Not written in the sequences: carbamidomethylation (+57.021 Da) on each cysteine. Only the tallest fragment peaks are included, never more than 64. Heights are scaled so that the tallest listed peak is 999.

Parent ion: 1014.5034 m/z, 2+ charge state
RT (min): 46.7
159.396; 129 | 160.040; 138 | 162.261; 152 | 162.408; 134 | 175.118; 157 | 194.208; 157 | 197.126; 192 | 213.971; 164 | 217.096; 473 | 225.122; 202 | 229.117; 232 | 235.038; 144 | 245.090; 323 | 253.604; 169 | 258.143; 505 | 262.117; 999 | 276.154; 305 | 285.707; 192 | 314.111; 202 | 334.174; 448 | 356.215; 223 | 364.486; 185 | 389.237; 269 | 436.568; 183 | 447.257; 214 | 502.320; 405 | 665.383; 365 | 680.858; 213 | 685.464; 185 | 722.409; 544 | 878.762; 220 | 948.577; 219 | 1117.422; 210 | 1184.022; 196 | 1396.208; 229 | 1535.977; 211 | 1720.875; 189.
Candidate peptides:
1. FNYSNSGYFLLGYIIEK, probability 0.90
Mass error: -5.8 ppm; Bonds covered: 7 of 16; Source protein: Beta-lactamase peptidase family S12 (Fjoh_0500, A5FMN5); Species: Flavobacterium johnsoniae; Neutral mass: 2026.992 Da
Identified fragments:
159.396; 129 "unknown" | 160.040; 138 "unknown" | 162.261; 152 "unknown" | 162.408; 134 "unknown" | 175.118; 157 "unknown" | 194.208; 157 "unknown" | 197.126; 192 "unknown" | 213.971; 164 "unknown" | 217.096; 473 "unknown" | 225.122; 202 "unknown" | 229.117; 232 "unknown" | 235.038; 144 "unknown" | 245.090; 323 "b2-NH3" | 253.604; 169 "unknown" | 258.143; 505 "y2-H2O" | 262.117; 999 "b2" | 276.154; 305 "y2" | 285.707; 192 "unknown" | 314.111; 202 "unknown" | 334.174; 448 "internal LGY" | 356.215; 223 "internal IIE" | 364.486; 185 "unknown" | 389.237; 269 "y3" | 436.568; 183 "unknown" | 447.257; 214 "internal LLGY" | 502.320; 405 "y4" | 665.383; 365 "y5" | 680.858; 213 "unknown" | 685.464; 185 "unknown" | 722.409; 544 "y6" | 878.762; 220 "unknown" | 948.577; 219 "y8" | 1117.422; 210 "unknown" | 1184.022; 196 "unknown" | 1396.208; 229 "unknown" | 1535.977; 211 "unknown" | 1720.875; 189 "unknown".

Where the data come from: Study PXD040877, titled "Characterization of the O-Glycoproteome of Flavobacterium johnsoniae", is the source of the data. The sample under study is from Flavobacterium johnsoniae UW101. Sample conditions: strain: UW101; material: soluble fraction; extract: SDS-PAGE gel bands, trypsin digest. The digesting enzyme was trypsin. The data come from Orbitrap Fusion Lumos.